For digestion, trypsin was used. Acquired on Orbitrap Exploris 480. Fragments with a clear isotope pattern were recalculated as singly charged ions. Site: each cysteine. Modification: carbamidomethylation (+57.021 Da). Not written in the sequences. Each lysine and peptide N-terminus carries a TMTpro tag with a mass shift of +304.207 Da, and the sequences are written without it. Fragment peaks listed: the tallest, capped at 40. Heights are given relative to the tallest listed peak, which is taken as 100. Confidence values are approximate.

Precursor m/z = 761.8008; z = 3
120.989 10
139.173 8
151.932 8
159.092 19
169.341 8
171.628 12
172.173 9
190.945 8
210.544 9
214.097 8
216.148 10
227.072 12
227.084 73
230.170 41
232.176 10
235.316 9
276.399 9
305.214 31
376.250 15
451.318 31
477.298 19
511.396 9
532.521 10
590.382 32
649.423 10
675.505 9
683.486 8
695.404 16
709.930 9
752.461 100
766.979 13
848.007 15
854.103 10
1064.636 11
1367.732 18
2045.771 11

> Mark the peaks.
752.461 is y4, 590.382 is b3, 305.214 is cleaved tag, 451.318 is y1, 477.298 is b2, 376.250 is b1, 649.423 is y6++, 709.930 is b8++

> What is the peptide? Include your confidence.
ATLPSPDKLPGFK
Certainty: secure

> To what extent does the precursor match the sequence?
The theoretical m/z is 761.8013, which gives an error of -0.6 ppm.